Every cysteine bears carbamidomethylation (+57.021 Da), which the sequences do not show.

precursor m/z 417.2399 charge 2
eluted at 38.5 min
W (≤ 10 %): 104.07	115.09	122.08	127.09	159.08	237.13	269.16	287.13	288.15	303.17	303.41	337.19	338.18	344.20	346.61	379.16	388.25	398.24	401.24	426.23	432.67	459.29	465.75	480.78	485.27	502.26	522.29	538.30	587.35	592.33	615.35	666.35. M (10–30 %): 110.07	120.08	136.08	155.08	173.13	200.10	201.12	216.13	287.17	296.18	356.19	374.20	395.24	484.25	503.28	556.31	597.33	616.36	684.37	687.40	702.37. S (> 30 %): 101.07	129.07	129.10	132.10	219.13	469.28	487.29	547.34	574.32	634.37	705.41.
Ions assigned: 634.37 is y6+, 705.41 is y7+, 101.07 is a2+, 129.07 is b2+, 132.10 is y1+, 219.13 is y2+, 547.34 is y5+, 201.12 is y2-H2O+, 687.40 is y7-H2O+, 216.13 is int(SK), 374.20 is int(ASKS), 684.37 is b8-H2O+, 200.10 is b3+, 702.37 is b8+, 597.33 is b7-H2O+, 616.36 is y6-H2O+, 287.17 is int(ASK), 484.25 is b6-H2O+, 502.26 is b6+, 303.17 is int(SKS), 287.13 is b4+, 615.35 is b7+, 587.35 is a7+, 269.16 is int(ASK-H2O), 159.08 is int(AS), 344.20 is y7-H2O++, 401.24 is y4-H2O+, 288.15 is int(SLS)
Possible sequences:
1. GAASKSLSL, 99%
Formula: C35H64N10O13
Calculated mass: 832.4654 Da
Intensity explained: 63%
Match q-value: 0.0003
Protein: Meiosis regulator and mRNA stability factor 1 (MARF1, Q9Y4F3)

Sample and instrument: The sample: organism: Homo sapiens infected with Mycobacterium bovis BCG; strain: THP-1; material: macrophage-like cells (PMA-differentiated); treatment: infection with BCG-GFP; extract: HLA class I-bound peptides (W6/32 immunoprecipitation); fraction: pooled odd HPLC fractions. The workflow contained no protease digestion step. Run on Orbitrap Fusion Lumos.